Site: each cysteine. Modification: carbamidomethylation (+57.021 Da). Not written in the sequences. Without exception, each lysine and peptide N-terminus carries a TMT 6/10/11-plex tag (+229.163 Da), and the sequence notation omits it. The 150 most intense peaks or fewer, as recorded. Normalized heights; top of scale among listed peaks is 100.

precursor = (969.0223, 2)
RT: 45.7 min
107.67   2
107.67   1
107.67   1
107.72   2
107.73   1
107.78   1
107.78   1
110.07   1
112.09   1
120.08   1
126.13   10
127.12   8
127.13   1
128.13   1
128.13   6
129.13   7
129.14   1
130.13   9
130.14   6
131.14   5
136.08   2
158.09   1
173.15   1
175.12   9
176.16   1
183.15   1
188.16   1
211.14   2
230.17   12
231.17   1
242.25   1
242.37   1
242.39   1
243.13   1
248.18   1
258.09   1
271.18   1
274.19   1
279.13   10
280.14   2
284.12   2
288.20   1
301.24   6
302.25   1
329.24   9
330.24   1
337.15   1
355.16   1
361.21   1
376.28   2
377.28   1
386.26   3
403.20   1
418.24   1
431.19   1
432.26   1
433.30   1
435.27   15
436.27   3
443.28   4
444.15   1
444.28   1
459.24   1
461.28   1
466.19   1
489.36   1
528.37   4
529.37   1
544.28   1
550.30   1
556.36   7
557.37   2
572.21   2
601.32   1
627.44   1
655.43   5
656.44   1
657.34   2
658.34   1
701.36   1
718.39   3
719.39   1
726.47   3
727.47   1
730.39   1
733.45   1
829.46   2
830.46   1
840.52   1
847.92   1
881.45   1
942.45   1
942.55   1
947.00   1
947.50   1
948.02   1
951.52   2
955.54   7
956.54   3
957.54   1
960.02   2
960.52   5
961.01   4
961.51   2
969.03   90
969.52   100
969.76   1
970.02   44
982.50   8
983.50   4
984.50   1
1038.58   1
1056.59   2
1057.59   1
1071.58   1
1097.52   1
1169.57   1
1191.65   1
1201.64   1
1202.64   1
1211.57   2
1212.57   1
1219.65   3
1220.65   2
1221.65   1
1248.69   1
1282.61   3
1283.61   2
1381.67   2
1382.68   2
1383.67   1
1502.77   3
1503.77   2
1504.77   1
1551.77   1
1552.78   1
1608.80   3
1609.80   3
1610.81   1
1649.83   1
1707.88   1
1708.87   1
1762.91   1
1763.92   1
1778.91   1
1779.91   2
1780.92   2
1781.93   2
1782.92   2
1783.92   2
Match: VGGIVANDTYPADFIR [very strong]
PTMs: only the fixed ones
Matched intensity: 85%
From protein: GDP-L-fucose synthase (fcl, A0A6P1ZLX3)
Species: Oceanidesulfovibrio marinus
Order taken from the database: P11-A12
Peak identities: 112.09 -> immonium R-NH3; 120.08 -> immonium F; 126.13 -> reporter ion; 127.12 -> reporter ion; 127.13 -> reporter ion; 128.13 -> reporter ion; 128.13 -> reporter ion; 129.13 -> reporter ion; 129.14 -> reporter ion; 130.13 -> reporter ion; 130.14 -> reporter ion; 131.14 -> reporter ion; 136.08 -> immonium Y; 158.09 -> y(1)-NH3; 175.12 -> y(1); 230.17 -> intact tag; 231.17 -> intact tag iso1; 271.18 -> y(2)-NH3; 284.12 -> int(PAD); 288.20 -> y(2); 301.24 -> a(1); 302.25 -> a(1) iso1; 329.24 -> b(1); 330.24 -> b(1) iso1; 386.26 -> b(2); 418.24 -> y(3)-NH3; 431.19 -> int(PADF); 435.27 -> y(3); 436.27 -> y(3) iso1; 443.28 -> b(3); 444.28 -> b(3) iso1; 528.37 -> a(4); 529.37 -> a(4) iso1; 544.28 -> int(PADFI); 550.30 -> y(4); 556.36 -> b(4); 557.37 -> b(4) iso1; 627.44 -> a(5); 655.43 -> b(5); 656.44 -> b(5) iso1; 701.36 -> y(6)-NH3; 718.39 -> y(6); 719.39 -> y(6) iso1; 726.47 -> b(6); 727.47 -> b(6) iso1; 840.52 -> b(7); 881.45 -> y(7); 955.54 -> b(8); 956.54 -> b(8) iso1; 957.54 -> b(8) iso2; 960.02 -> prec-H2O(2+); 969.03 -> prec(2+); 969.52 -> prec(2+) iso1; 970.02 -> prec(2+) iso2; 982.50 -> y(8); 983.50 -> y(8) iso1; 984.50 -> y(8) iso2; 1038.58 -> b(9)-H2O; 1056.59 -> b(9); 1057.59 -> b(9) iso1; 1097.52 -> y(9); 1191.65 -> a(10); 1201.64 -> b(10)-H2O; 1202.64 -> b(10)-H2O iso1; 1211.57 -> y(10); 1212.57 -> y(10) iso1; 1219.65 -> b(10); 1220.65 -> b(10) iso1; 1221.65 -> b(10) iso2; 1282.61 -> y(11); 1283.61 -> y(11) iso1; 1381.67 -> y(12); 1382.68 -> y(12) iso1; 1383.67 -> y(12) iso2; 1502.77 -> b(13); 1503.77 -> b(13) iso1; 1504.77 -> b(13) iso2; 1551.77 -> y(14); 1552.78 -> y(14) iso1; 1608.80 -> y(15); 1609.80 -> y(15) iso1; 1610.81 -> y(15) iso2; 1649.83 -> b(14); 1762.91 -> b(15); 1763.92 -> b(15) iso1

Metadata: The sample was obtained from Oceanidesulfovibrio marinus. Sample conditions: run type: fraction series; strain: CS1; material: cells. The digest was prepared with trypsin. The peptide ions were fragmented by HCD; the mass spectrometer was Q Exactive Plus.